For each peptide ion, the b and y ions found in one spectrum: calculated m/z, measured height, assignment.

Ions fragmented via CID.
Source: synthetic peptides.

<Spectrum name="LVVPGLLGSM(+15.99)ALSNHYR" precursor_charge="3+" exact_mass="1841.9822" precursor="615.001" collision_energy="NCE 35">
<MZ>213.160 238.124 312.228 338.182 338.662 395.204 409.281 430.722 466.302 475.241 504.240 547.756 576.267 579.386 589.284 632.809 676.316 689.351 692.471 717.862 749.492 753.411 766.388 789.400 815.922 834.943 836.524 860.437 865.456 983.559 1054.597 1151.526 1167.681 1264.610 1368.755</MZ>
<rel_int>9 1 8 1 1 1 1 1 1 1 1 1 1 1 1 2 1 1 1 2 1 1 100 1 45 1 1 1 1 1 1 1 1 1 1</rel_int>
<assignment>"b2" "y3 2+" "b3" "y2" "y5 2+" "y6 2+" "b4" "y7 2+" "b5" "y3" "y8 2+" "y9 2+" "y10 2+" "b6" "y4" "y11 2+" "y5" "y12 2+" "b7" "y13 2+" "b8" "b15 2+" "y14 2+" "y6" "y15 2+" "b16 2+" "b9" "y7" "y16 2+" "b10" "b11" "y10" "b12" "y11" "b14"</assignment>
</Spectrum>

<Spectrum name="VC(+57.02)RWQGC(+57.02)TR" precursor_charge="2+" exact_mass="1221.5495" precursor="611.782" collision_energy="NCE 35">
<MZ>175.119 247.113 260.106 276.167 311.142 365.676 394.187 404.182 416.207 436.197 474.202 482.233 493.219 524.726 562.248 602.287 621.277 730.345 787.367 807.357 947.397 963.458 1048.445</MZ>
<rel_int>3 1 10 5 1 2 1 1 24 6 11 24 39 4 19 100 21 28 10 74 25 1 14</rel_int>
<assignment>"y1" "y4 2+" "b2" "y2" "y5 2+" "b5 2+" "b6 2+" "y6 2+" "b3" "y3" "b7 2+" "y7 2+" "y4" "b8 2+" "y8 2+" "b4" "y5" "b5" "b6" "y6" "b7" "y7" "b8"</assignment>
</Spectrum>

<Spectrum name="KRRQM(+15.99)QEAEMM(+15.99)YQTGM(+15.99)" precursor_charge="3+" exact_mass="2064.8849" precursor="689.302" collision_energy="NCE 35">
<MZ>223.075 285.185 285.203 324.122 358.703 422.732 452.181 487.253 522.772 569.363 587.293 615.244 652.814 726.331 762.280 807.863 871.892 893.320 922.416 950.927 969.402 1022.363 1044.537 1093.400 1173.579 1497.536 1625.595</MZ>
<rel_int>6 1 1 13 1 1 4 4 1 1 5 13 1 13 2 35 100 1 26 83 1 1 1 1 1 1 1</rel_int>
<assignment>"y2" "b4 2+" "b2" "y3" "b5 2+" "b6 2+" "y4" "b7 2+" "b8 2+" "b4" "b9 2+" "y5" "b10 2+" "b11 2+" "y6" "b12 2+" "b13 2+" "y7" "b14 2+" "b15 2+" "y15 2+" "y8" "b8" "y9" "b9" "y12" "y13"</assignment>
</Spectrum>

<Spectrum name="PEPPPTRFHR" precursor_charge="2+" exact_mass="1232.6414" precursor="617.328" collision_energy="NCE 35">
<MZ>175.119 227.103 312.178 324.155 388.208 407.228 421.208 455.754 459.246 504.280 518.261 530.272 568.802 716.395 775.410 813.448 910.501 922.478 1007.553 1059.537 1136.596</MZ>
<rel_int>1 1 1 1 1 1 1 2 1 100 1 1 1 1 1 1 1 1 1 3 1</rel_int>
<assignment>"y1" "b2" "y2" "b3" "b7 2+" "y6 2+" "b4" "y7 2+" "y3" "y8 2+" "b5" "b9 2+" "y9 2+" "y5" "b7" "y6" "y7" "b8" "y8" "b9" "y9"</assignment>
</Spectrum>

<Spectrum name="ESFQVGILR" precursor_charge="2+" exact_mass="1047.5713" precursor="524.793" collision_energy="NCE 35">
<MZ>175.119 217.082 288.203 343.221 364.150 401.287 416.756 458.309 460.272 492.209 557.377 591.277 648.299 685.436 761.383 832.504 874.467 919.536</MZ>
<rel_int>6 1 54 3 1 8 10 100 1 4 29 11 1 6 5 4 2 1</rel_int>
<assignment>"y1" "b2" "y2" "y6 2+" "b3" "y3" "y7 2+" "y4" "y8 2+" "b4" "y5" "b5" "b6" "y6" "b7" "y7" "b8" "y8"</assignment>
</Spectrum>

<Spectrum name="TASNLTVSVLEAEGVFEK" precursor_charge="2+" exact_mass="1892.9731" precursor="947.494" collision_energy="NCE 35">
<MZ>276.155 374.167 423.224 487.251 511.264 522.292 560.798 579.314 588.299 604.314 687.367 704.372 708.356 760.914 774.399 779.393 861.451 873.468 908.436 986.552 1021.520 1115.594 1120.589 1186.631 1207.620 1306.689 1315.674 1372.695 1407.737 1471.764 1520.821 1618.832 1634.864 1721.896 1747.875</MZ>
<rel_int>1 1 26 8 1 6 1 29 5 1 16 1 26 1 4 30 4 6 46 8 60 10 20 5 100 27 7 5 33 19 3 4 1 1 4</rel_int>
<assignment>"y2" "b4" "y3" "b5" "y9 2+" "y4" "y10 2+" "y5" "b6" "y11 2+" "b7" "y13 2+" "y6" "y14 2+" "b8" "y7" "y16 2+" "b9" "y8" "b10" "y9" "b11" "y10" "b12" "y11" "y12" "b13" "b14" "y13" "b15" "y14" "b16" "y15" "y16" "b17"</assignment>
</Spectrum>

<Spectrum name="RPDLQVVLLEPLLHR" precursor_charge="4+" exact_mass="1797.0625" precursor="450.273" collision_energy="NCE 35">
<MZ>142.425 156.593 175.119 180.120 185.098 212.471 213.135 241.640 254.161 255.485 269.677 312.178 318.203 369.188 425.262 439.606 461.279 482.272 517.821 538.346 545.343 582.343 594.877 610.331 630.869 635.399 658.906 687.411 709.399 715.448 743.953 764.441 808.468 812.483 821.488 877.525 921.552 990.609 1034.636 1163.678</MZ>
<rel_int>1 1 1 1 2 1 4 1 5 1 1 2 12 6 2 60 28 14 7 1 100 3 60 36 1 10 5 1 43 1 1 2 11 1 1 1 1 1 1 1</rel_int>
<assignment>"y3 3+" "y2 2+" "y1" "y4 3+" "b3 2+" "y5 3+" "y3 2+" "b4 2+" "b2" "y6 3+" "y4 2+" "y2" "y5 2+" "b3" "y3" "y11 3+" "b8 2+" "b4" "b9 2+" "y4" "y9 2+" "b10 2+" "y10 2+" "b5" "b11 2+" "y5" "y11 2+" "b12 2+" "b6" "y12 2+" "b13 2+" "y6" "b7" "b14 2+" "y14 2+" "y7" "b8" "y8" "b9" "b10"</assignment>
</Spectrum>

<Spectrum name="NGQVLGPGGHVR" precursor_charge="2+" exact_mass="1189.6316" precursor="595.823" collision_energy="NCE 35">
<MZ>172.072 175.119 274.187 300.130 311.675 340.185 396.727 399.199 411.246 446.262 459.233 468.268 510.291 512.283 525.289 538.802 569.304 622.342 666.357 679.363 723.378 780.400 792.448 891.516 917.459 1016.527 1019.574 1076.596</MZ>
<rel_int>1 1 2 20 1 1 2 20 2 1 1 4 4 12 2 6 6 39 1 100 1 1 66 25 3 6 1 1</rel_int>
<assignment>"b2" "y1" "y2" "b3" "y6 2+" "y7 2+" "y8 2+" "b4" "y3" "y9 2+" "b10 2+" "y4" "y10 2+" "b5" "y5" "y11 2+" "b6" "y6" "b7" "y7" "b8" "b9" "y8" "y9" "b10" "b11" "y10" "y11"</assignment>
</Spectrum>